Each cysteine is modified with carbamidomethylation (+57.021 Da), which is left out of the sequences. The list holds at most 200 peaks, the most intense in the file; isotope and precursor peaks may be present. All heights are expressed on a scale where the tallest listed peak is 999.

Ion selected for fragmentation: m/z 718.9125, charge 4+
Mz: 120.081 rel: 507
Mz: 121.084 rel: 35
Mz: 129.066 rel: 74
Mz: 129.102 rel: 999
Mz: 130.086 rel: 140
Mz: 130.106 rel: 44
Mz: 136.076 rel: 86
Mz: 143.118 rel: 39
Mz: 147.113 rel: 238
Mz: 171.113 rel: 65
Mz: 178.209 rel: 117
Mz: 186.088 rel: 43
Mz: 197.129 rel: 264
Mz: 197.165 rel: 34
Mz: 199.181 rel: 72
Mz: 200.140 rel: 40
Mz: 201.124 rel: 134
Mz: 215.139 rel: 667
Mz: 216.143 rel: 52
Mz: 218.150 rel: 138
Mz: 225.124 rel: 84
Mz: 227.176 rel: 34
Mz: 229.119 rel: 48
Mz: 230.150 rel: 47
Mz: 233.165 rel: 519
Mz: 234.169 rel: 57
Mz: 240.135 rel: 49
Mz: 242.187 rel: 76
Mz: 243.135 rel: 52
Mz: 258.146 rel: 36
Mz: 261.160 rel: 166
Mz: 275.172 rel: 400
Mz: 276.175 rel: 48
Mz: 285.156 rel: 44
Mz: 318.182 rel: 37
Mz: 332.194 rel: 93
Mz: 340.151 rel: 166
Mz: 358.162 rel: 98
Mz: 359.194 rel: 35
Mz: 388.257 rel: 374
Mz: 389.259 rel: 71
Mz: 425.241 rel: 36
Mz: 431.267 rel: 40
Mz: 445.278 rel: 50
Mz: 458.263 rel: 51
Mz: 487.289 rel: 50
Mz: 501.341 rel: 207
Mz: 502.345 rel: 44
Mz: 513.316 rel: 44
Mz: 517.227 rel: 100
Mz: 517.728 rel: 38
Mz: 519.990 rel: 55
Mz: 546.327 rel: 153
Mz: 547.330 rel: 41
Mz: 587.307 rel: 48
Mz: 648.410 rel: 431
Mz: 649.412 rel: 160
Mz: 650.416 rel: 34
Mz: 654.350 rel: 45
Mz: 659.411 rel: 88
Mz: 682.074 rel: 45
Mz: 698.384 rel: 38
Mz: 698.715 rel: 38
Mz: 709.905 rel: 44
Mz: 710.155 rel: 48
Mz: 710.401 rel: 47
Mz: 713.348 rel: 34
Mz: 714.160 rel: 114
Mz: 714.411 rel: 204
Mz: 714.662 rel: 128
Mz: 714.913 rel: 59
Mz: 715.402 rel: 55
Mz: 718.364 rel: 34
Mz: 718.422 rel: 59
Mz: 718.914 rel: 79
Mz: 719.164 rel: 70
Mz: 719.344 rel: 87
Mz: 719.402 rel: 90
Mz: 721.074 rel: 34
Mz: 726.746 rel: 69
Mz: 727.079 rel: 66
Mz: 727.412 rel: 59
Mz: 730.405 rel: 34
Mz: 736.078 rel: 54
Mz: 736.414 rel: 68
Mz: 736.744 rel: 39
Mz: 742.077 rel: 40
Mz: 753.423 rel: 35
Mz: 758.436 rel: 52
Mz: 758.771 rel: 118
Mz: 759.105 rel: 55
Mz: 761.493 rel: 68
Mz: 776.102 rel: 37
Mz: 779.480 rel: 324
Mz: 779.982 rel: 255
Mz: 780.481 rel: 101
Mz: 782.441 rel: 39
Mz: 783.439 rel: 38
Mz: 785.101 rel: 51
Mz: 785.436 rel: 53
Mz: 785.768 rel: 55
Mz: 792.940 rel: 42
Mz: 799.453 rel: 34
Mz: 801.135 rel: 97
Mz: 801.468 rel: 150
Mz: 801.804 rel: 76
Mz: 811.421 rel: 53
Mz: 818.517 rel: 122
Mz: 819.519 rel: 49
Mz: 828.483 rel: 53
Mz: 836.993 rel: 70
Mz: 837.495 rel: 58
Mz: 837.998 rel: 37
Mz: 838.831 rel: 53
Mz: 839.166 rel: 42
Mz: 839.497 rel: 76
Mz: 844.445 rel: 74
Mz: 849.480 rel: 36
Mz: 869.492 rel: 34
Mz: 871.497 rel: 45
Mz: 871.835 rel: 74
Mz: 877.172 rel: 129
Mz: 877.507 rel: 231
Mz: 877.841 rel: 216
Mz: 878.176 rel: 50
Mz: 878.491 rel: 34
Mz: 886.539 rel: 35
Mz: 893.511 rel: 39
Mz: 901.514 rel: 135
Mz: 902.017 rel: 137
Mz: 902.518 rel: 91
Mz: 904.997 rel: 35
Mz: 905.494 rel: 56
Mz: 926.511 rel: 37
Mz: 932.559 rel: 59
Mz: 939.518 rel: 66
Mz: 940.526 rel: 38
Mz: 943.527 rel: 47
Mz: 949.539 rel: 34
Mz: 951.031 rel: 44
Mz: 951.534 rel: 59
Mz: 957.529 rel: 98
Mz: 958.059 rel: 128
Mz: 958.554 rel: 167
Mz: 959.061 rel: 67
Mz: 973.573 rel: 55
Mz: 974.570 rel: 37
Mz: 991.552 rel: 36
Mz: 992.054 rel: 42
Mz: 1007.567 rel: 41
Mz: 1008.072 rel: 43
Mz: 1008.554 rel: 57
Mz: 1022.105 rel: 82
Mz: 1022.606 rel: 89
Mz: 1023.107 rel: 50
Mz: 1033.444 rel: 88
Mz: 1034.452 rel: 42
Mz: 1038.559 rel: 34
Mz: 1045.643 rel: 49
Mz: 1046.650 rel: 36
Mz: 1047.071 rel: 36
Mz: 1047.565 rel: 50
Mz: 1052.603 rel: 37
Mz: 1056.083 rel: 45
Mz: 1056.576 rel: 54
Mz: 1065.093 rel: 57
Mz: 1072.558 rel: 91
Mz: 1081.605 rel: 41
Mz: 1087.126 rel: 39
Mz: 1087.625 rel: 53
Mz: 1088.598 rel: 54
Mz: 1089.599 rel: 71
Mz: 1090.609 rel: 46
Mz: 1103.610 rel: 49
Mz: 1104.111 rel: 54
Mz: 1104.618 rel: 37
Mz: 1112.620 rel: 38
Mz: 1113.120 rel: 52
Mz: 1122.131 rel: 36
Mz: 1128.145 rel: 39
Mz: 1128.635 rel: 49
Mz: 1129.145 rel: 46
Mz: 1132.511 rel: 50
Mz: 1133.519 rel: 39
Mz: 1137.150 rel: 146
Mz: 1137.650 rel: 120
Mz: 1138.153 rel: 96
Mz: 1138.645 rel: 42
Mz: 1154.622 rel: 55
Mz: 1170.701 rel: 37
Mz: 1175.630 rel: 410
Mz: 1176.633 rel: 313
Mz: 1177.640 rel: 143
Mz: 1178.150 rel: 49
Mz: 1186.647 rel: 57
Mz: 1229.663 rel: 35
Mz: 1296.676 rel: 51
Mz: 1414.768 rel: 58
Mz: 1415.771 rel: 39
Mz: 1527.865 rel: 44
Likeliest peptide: unidentified
Neutral mass: 2871.621 Da

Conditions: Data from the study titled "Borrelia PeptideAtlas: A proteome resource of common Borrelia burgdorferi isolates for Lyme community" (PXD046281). The origin of the sample is Borreliella burgdorferi.